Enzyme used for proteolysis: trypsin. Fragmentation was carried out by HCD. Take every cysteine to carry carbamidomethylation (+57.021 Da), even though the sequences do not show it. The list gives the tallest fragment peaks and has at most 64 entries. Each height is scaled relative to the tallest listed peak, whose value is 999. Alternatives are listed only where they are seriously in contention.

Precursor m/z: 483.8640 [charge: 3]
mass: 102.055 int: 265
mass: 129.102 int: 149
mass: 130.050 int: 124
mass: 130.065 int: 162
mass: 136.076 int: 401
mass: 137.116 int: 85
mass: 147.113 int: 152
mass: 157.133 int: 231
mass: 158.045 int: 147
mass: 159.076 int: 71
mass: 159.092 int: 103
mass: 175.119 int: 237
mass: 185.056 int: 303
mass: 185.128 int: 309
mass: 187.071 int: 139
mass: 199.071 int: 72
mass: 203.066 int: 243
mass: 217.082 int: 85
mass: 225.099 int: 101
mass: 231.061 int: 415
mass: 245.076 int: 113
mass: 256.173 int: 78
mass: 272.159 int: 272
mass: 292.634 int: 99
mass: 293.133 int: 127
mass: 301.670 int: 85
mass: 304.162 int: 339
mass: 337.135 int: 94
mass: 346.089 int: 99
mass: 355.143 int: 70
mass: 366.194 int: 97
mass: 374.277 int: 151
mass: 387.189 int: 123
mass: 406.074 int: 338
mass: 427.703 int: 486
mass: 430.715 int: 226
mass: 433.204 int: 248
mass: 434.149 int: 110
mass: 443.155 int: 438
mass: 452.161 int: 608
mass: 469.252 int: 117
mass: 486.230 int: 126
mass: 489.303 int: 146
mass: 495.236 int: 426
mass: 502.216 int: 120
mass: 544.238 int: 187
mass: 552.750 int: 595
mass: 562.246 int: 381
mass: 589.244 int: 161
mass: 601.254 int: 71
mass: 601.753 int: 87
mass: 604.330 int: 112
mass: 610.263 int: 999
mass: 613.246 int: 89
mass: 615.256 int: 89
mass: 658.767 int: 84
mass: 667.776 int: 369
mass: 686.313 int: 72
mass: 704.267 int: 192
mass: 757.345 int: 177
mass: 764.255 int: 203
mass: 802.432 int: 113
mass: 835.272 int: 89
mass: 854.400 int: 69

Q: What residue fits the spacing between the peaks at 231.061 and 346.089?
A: The spacing comes out at 115.028. That corresponds to aspartate (D), residue mass 115.027.

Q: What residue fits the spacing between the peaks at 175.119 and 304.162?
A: Gap: 129.043 | Match: glutamate (E) | Residue mass: 129.043

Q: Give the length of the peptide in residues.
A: A total of 12 residues.

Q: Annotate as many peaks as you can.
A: y1 175.12, y2 304.16, y5 2+ 301.67, y6 2+ 366.19, y7 2+ 430.72, y8 2+ 495.24, y9 2+ 552.75, y10 2+ 610.26, y11 2+ 667.78, b2 231.06, b3 346.09, y8-H2O 2+ 486.23, y9-NH3 2+ 544.24, y10-H2O 2+ 601.25, y10-NH3 2+ 601.75, y11-H2O 2+ 658.77, a2 203.07, immonium E 102.06

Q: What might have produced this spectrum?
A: N[Deamidated]DDDEEEAARER
Estimated probability: 99%

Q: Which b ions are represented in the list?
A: b2 and b3.

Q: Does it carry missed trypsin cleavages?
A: The count is 1, after R10.